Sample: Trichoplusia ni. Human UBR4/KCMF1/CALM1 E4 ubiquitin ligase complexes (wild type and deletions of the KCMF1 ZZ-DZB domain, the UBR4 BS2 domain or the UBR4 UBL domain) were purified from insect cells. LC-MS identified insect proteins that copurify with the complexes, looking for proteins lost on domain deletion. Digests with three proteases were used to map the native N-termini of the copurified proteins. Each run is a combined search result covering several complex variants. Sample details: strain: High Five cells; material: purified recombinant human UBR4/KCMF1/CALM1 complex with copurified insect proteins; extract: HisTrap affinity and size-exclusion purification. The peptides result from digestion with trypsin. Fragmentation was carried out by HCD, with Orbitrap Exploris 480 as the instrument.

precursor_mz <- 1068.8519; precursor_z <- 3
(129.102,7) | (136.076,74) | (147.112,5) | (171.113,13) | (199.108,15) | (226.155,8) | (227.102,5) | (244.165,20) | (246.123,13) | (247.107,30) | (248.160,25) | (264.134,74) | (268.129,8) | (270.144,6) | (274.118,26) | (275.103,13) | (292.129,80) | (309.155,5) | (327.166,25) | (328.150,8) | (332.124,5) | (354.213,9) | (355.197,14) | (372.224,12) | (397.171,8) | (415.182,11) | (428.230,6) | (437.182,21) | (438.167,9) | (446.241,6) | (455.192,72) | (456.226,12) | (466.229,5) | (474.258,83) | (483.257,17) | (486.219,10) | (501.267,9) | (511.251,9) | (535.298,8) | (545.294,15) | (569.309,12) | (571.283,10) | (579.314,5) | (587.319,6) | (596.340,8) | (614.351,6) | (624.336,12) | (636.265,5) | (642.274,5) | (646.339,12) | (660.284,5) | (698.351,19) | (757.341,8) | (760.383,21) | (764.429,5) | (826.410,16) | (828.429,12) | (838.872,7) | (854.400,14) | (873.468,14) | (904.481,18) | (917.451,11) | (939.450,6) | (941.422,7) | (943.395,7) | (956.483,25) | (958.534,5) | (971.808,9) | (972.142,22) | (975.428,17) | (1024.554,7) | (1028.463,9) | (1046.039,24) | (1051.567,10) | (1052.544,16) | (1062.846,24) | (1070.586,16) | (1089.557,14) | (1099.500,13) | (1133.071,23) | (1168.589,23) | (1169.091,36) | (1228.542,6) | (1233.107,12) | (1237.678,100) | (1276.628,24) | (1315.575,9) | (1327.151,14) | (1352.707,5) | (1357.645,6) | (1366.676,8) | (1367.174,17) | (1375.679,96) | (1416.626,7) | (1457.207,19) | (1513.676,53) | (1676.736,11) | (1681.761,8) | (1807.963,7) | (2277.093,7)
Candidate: QYYPTSEASSPADERVADPAPVINTAPETK
Match confidence: near certain, 99%
Modifications: none
Molecular formula: C139H214N36O51
Theoretical neutral mass: 3203.5259 Da
Error: +2.5 ppm
Backbone bonds with an ion: 20 of 29
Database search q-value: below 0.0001
Protein: Uncharacterized protein LOC113496134 (LOC113496134, A0A7E5VRY9)
Organism: Trichoplusia ni
Residues whose order the peaks leave open: Q1-Y2, P11-D13, E14-A17, P19-A20, P21-V22, P27-E28
Fragment ions:
- 129.102: y1-18
- 136.076: Imm-Y
- 147.112: y1
- 171.113: internal VA
- 199.108: internal PT
- 227.102: internal PE
- 248.160: y2
- 264.134: a2
- 270.144: internal TAP
- 274.118: b2-18
- 275.103: b2-17
- 292.129: b2
- 328.150: internal PET
- 415.182: internal PTSE
- 428.230: y8-18^2+
- 437.182: b3-18
- 438.167: b3-17
- 455.192: b3
- 474.258: y4
- 486.219: internal PTSEA
- 535.298: y10^2+
- 545.294: y5
- 596.340: internal PVINTA
- 636.265: b5-17
- 646.339: y6
- 760.383: y7
- 873.468: y8
- 904.481: y17^2+
- 917.451: y27^3+
- 971.808: y28^3+
- 972.142: y28^3+ isotope
- 975.428: b18-18^2+
- 1046.039: y20^2+
- 1062.846: precursor-18^3+
- 1089.557: y21^2+
- 1133.071: y22^2+
- 1168.589: y23^2+
- 1169.091: y23^2+ isotope
- 1233.107: y24^2+
- 1237.678: y12
- 1276.628: y25^2+
- 1327.151: y26^2+
- 1352.707: y13
- 1366.676: y27-18^2+
- 1367.174: y27-17^2+
- 1375.679: y27^2+
- 1457.207: y28^2+
- 1807.963: y17